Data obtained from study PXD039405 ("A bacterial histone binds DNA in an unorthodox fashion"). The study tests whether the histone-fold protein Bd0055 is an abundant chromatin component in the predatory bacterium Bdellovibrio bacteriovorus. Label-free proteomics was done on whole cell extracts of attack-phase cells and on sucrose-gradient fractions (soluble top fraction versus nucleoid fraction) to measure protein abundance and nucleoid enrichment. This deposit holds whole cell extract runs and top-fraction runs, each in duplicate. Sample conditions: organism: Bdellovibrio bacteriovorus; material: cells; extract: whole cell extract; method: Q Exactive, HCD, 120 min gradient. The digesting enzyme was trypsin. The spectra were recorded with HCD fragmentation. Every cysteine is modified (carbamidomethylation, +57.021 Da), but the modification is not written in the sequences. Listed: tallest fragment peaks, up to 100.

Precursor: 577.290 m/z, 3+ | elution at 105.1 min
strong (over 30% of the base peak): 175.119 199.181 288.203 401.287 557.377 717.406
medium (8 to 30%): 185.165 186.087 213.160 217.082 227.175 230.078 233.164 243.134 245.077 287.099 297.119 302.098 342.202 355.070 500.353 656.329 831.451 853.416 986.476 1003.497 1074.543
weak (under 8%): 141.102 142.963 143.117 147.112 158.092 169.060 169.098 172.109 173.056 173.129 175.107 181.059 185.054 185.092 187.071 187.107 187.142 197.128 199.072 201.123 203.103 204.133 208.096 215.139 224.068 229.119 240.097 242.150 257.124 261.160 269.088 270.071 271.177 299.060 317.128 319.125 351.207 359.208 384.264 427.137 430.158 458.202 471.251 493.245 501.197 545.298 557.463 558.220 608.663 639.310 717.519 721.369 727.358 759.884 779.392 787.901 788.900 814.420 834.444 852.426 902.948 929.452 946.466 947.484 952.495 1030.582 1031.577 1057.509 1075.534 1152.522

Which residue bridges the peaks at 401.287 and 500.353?
The two peaks differ by 99.066; this matches valine (V), residue mass 99.068.

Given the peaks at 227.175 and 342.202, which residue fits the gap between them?
Taking the difference yields 115.027, in agreement with aspartate (D), residue mass 115.027.

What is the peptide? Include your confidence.
1. LLDEGQAGDNCGVLLR | very high, 99%

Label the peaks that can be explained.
{"y1 +R": 175.119, "y2 +L": 288.203, "y3 +L": 401.287, "y4 +V": 500.353, "y5 +G": 557.377, "y6 +C": 717.406, "y6++": 359.208, "y7 +N": 831.451, "y8 +D": 946.466, "y9 +G": 1003.497, "y10 +A": 1074.543, "b2 +LL": 227.175, "b3 +D": 342.202, "b4 +E": 471.251, "b6 +GQ": 656.329, "b7 +A": 727.358, "y1-NH3": 158.092, "y2-NH3": 271.177, "y3-NH3": 384.264, "y7-NH3": 814.420, "y8-NH3": 929.452, "y9-NH3": 986.476, "y9-H2O++": 493.245, "y10-NH3": 1057.509, "a2": 199.181, "int(EG-H2O)": 169.060, "int(GD)": 173.056, "int(VL-CO)": 185.165, "int(GQ)": 186.087, "int(EG)": 187.071, "int(LD-CO)": 201.123, "int(VL)": 213.160, "int(DE-CO)": 217.082, "int(LD)": 229.119, "int(DN)": 230.078, "int(DE)": 245.077, "int(GQA)": 257.124, "int(GDN)": 287.099, "int(DEG)": 302.098, "int(CGV)": 317.128, "int(DEGQ)": 430.158}

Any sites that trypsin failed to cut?
Zero.

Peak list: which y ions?
y1, y2, y3, y4, y5, y6, y7, y8, y9 and y10.